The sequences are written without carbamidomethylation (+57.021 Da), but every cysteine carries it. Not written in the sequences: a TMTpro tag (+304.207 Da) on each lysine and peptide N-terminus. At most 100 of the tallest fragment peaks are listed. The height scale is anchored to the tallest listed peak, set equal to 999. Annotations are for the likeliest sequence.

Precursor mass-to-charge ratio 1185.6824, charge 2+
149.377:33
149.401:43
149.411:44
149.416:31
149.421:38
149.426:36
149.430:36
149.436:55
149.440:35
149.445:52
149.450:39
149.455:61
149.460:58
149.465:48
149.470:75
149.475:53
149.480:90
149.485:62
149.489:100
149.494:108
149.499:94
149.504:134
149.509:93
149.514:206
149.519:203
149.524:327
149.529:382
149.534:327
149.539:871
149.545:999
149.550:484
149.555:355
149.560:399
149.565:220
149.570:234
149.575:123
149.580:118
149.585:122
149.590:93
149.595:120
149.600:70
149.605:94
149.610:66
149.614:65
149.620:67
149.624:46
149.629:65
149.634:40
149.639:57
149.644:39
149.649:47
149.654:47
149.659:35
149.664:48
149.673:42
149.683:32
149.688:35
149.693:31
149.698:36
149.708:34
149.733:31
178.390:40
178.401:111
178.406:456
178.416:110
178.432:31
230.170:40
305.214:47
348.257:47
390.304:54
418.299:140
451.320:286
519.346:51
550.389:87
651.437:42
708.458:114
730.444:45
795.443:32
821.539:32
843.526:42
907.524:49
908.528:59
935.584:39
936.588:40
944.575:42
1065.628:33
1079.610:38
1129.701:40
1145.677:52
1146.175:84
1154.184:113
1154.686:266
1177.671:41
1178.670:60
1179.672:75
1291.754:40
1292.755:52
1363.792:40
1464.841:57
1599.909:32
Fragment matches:
y1 +K	451.320
y2 +V	550.389
y3 +T	651.437
y4 +G	708.458
y5 +L	821.539
y6 +N	935.584
y8 +NE	1178.670
y9 +L	1291.754
b1 +L	418.299
b2 +T	519.346
b5 +M[Oxidation]QI	907.524
b7 +TA	1079.610
b4-CH4SO	730.444
b5-CH4SO	843.526
b6-CH4SO	944.575
a1	390.304
cleaved tag	305.214
y6 isotope	936.588
y8 isotope	1179.672
y9 isotope	1292.755
Match: LTM[Oxidation]QITALNENLGTVK
Estimated confidence: 90%
Not ruled out: none close
Modifications: oxidation on M3 | Formula: C91[13C]14H182N22[15N]4O32S | Theoretical neutral mass: 2369.3485 Da | Matched intensity: 12% | Bonds covered: 11 of 15 | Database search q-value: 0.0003 | From protein: Early endosome antigen 1 (EEA1, Q15075) | Residues: 1239-1254 | Residues whose order the peaks leave open: M3-I5, T6-A7, N9-E10

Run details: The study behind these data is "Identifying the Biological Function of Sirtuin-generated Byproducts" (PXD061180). Sample organism: Homo sapiens. Recorded for this sample: strain: HCT116; material: cell lysate; extract: soluble fraction after 48-58 °C heat gradient; multiplexed treatments: water control, O-acetyl-ADP-ribose, ADP-ribose, nicotinamide, NAD, AMP (1 mM each). The proteins underwent trypsin digestion. Run on Orbitrap Fusion Lumos, fragmented with HCD.